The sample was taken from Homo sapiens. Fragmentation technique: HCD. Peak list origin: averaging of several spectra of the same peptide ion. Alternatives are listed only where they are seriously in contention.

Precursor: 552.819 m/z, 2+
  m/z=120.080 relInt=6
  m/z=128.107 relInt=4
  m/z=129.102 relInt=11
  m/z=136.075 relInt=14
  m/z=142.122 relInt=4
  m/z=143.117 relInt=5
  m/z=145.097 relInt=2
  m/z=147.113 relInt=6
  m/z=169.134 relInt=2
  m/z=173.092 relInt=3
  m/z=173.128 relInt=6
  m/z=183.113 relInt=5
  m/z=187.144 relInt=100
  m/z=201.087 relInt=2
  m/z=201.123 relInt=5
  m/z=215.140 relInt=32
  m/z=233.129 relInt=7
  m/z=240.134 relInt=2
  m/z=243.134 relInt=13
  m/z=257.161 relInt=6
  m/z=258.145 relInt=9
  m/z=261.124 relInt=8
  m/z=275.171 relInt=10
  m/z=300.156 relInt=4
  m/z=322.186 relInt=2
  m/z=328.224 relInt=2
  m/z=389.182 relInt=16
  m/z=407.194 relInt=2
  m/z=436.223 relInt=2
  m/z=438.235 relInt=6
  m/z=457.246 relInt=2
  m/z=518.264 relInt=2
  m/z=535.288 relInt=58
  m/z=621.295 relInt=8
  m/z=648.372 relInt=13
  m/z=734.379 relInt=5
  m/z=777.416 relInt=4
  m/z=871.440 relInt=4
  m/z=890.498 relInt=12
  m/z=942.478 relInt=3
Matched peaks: 147.11 y1 +K; 275.17 y2 +Q; 438.24 y3 +Y; 535.29 y4 +P; 648.37 y5 +I; 777.42 y6 +E; 890.50 y7 +L; 215.14 b2 +TI; 328.22 b3 +L; 129.10 y1-H2O; 257.16 y2-H2O; 258.15 y2-NH3; 518.26 y4-NH3; 187.14 a2; 233.13 internal-PY-CO; 243.13 internal-LE; 261.12 internal-PY; 389.18 internal-PYQ; 136.08 imm. Y
Suggested sequence: TILEIPYQK, probability 99%
Modified residues: none | Formula: C52H85N11O15 | Calculated monoisotopic mass: 1103.6227 Da | From protein: Serpin A12 (SERPINA12, Q8IW75) | Position in protein: 258-266 | Protein's organism: Homo sapiens